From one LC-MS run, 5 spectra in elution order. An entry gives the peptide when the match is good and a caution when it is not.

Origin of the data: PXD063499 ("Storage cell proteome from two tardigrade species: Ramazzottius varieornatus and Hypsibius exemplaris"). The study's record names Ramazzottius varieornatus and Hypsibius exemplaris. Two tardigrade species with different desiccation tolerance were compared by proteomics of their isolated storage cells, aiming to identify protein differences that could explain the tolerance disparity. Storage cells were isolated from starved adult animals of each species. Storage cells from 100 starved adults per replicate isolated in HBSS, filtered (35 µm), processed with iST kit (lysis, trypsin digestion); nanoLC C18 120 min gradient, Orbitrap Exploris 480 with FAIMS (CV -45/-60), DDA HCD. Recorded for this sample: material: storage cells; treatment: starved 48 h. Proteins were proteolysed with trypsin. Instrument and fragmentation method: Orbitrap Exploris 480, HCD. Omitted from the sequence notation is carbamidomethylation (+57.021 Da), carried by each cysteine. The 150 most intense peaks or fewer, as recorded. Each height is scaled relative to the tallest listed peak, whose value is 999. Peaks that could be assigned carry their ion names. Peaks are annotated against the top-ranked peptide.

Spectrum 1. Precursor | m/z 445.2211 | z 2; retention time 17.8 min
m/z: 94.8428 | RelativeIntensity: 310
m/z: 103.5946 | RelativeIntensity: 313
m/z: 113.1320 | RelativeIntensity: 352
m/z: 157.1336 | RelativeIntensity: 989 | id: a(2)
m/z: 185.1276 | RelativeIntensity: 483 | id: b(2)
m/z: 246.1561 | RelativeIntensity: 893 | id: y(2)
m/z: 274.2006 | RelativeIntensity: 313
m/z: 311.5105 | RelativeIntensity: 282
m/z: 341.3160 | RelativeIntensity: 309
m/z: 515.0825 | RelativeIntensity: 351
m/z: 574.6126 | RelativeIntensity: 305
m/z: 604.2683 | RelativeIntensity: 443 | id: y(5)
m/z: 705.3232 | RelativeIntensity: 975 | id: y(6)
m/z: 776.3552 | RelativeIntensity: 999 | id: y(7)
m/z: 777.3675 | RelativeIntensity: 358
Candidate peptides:
- LATNEDAR (probable, 85%)
Theoretical neutral mass: 888.4301 Da; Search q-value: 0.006; Protein match: Inner nuclear membrane protein Man1 (BV898_01886, A0A1W0XAC1); Residues whose order the peaks leave open: N4-D6, A7-R8

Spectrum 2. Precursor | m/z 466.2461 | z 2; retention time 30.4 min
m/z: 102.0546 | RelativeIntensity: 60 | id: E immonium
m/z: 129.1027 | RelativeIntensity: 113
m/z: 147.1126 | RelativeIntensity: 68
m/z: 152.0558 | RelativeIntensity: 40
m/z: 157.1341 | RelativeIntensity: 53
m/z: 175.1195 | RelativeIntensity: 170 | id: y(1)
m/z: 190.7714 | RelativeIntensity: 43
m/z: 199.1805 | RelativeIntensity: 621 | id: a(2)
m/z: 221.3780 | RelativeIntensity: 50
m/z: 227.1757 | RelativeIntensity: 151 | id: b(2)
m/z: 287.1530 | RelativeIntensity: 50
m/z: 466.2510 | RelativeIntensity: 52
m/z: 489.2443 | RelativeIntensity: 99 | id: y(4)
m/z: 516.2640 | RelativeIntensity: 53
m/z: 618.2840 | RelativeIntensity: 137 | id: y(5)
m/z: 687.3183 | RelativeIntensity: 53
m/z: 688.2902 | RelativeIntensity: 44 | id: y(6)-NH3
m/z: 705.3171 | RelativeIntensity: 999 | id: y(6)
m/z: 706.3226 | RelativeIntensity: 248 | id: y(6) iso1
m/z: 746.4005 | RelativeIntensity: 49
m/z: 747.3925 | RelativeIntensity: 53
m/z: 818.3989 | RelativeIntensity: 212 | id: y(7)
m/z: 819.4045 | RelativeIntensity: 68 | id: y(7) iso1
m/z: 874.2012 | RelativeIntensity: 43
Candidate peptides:
- LLSEQADR (probable, 90%)
Theoretical neutral mass: 930.4771 Da; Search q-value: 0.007; Protein match: Spectrin beta chain (BV898_08135, A0A1W0WRL2); Residues whose order the peaks leave open: Q5-D7

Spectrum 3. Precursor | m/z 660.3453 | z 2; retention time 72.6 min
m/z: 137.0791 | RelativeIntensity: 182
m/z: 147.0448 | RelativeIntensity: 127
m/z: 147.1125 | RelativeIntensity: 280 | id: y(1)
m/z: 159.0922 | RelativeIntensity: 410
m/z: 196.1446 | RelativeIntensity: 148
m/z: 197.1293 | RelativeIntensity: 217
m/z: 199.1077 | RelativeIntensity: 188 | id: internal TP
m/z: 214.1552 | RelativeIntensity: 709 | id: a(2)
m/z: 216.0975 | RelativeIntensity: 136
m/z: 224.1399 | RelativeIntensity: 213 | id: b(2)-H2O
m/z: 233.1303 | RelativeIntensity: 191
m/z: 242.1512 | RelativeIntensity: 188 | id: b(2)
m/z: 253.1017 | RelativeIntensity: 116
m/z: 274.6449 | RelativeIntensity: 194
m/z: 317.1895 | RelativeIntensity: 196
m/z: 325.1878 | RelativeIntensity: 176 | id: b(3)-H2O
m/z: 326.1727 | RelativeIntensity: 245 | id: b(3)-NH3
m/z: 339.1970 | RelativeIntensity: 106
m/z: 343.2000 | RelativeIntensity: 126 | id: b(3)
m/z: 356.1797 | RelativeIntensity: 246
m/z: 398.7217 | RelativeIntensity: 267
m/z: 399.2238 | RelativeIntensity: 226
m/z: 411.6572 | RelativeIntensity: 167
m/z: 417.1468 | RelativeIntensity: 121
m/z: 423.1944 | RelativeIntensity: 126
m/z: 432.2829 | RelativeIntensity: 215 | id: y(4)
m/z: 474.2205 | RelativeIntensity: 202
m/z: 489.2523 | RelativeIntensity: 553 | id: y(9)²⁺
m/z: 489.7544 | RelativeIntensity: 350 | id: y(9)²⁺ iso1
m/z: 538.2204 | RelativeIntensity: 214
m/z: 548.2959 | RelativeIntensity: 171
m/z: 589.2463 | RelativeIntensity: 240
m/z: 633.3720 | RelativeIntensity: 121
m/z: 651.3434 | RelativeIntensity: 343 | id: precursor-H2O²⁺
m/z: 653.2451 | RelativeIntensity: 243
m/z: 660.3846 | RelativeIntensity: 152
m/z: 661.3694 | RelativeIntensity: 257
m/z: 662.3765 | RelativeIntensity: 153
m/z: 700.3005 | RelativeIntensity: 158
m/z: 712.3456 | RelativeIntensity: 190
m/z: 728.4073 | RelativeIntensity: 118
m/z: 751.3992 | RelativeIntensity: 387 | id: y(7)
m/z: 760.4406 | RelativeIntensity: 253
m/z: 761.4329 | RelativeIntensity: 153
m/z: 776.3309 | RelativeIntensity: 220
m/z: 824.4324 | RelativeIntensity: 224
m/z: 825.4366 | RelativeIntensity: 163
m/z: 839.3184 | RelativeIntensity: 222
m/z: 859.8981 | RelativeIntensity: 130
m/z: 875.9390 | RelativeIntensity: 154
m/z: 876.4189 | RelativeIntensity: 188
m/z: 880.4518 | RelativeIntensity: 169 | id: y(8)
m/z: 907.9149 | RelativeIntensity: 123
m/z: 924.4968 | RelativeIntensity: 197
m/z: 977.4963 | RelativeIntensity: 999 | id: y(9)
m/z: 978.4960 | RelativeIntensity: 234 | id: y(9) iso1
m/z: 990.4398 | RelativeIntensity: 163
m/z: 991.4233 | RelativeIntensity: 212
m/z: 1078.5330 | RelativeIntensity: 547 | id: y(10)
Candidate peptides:
- QITPEGFDATIK (probable, 90%)
Theoretical neutral mass: 1318.6769 Da; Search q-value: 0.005; Protein match: Fatty acid-binding protein, adipocyte (BV898_11919, A0A1W0WFD7); Residues whose order the peaks leave open: Q1-I2, G6-D8, A9-I11

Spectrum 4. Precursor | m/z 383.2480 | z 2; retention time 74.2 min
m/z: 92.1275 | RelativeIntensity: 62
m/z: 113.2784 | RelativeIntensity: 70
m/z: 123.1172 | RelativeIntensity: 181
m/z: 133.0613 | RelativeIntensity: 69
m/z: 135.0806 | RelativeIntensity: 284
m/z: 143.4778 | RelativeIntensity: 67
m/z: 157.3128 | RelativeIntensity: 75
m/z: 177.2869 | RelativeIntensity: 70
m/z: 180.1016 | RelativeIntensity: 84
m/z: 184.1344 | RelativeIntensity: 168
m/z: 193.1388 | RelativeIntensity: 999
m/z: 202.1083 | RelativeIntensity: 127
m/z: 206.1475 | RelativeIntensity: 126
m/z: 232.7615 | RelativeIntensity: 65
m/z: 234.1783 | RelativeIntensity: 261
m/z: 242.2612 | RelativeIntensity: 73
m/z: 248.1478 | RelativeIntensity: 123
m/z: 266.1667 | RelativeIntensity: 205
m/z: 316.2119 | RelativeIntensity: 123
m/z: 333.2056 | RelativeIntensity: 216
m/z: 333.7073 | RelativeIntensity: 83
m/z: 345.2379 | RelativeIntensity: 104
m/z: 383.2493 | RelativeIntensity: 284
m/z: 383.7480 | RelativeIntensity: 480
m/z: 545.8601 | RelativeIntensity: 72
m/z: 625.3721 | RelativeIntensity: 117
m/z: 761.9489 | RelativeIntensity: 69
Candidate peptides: not identified

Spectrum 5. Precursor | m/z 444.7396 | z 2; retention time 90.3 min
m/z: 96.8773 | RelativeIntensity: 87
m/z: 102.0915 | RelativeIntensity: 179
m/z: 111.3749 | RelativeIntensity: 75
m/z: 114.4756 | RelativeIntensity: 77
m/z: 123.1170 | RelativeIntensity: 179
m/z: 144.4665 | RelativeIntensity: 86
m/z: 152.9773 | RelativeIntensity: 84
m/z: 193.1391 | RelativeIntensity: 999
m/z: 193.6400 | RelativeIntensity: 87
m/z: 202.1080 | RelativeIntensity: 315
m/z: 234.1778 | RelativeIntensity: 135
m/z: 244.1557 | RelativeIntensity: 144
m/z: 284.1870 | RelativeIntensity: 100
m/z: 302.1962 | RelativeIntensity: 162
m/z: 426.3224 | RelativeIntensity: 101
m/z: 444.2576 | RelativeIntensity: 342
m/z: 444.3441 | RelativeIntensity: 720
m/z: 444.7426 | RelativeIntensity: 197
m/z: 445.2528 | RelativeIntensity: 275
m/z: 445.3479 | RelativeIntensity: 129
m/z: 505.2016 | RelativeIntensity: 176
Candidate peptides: none found